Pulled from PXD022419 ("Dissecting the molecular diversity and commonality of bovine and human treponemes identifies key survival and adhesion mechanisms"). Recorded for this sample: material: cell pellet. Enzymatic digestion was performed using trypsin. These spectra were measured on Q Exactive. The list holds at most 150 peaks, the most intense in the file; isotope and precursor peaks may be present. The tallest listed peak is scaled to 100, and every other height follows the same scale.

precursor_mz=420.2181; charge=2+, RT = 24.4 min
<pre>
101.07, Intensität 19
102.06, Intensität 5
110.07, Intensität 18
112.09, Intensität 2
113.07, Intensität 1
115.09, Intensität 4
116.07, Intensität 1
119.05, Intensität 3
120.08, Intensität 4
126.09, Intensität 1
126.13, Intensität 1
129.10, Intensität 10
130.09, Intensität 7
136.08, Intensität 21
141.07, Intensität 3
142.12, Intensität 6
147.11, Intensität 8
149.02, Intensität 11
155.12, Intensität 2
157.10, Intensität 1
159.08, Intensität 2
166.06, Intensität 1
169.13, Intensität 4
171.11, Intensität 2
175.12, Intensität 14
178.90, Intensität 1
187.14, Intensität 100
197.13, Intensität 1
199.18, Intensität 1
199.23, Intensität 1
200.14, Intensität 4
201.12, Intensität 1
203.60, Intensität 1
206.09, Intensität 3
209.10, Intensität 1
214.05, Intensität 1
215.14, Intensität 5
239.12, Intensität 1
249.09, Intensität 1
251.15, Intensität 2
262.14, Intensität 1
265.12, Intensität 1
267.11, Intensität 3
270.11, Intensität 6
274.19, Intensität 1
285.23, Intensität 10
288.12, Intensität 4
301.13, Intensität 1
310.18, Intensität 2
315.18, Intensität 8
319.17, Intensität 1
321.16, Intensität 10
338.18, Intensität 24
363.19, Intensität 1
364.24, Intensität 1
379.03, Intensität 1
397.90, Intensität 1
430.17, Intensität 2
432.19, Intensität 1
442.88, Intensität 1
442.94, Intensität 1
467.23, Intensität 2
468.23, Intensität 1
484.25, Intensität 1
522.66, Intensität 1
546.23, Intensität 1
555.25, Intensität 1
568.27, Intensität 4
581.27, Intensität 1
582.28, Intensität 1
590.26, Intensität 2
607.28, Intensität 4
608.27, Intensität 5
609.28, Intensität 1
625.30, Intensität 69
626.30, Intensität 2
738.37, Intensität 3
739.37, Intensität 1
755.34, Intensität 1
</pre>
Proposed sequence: TLGTEYR (prob. 99%)
PTMs: none
Chemical formula: C36H58N10O13
Theoretical neutral mass: 838.4185 Da
Error: +3.8 ppm
Backbone bonds with an ion: 6 of 6
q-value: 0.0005
Observed mass: 838.422 Da
Order taken from the database: none
Peak labels:
- y1, 175.12
- y2, 338.18
- y3, 467.23
- y4, 568.27
- y5, 625.30
- y6, 738.37
- b2, 215.14
- y2-NH3, 321.16
- y5-H2O, 607.28
- y5-NH3, 608.27
- b2-H2O, 197.13
- a2, 187.14
- int. GT-H2O, 141.07
- int. GT, 159.08
- int. LG, 171.11
- int. GTE-H2O, 270.11
- int. GTE, 288.12
- immonium E, 102.06
- immonium R-NH3, 112.09
- immonium Y, 136.08
- y3 isotope, 468.23
- y5 isotope, 626.30
- y6 isotope, 739.37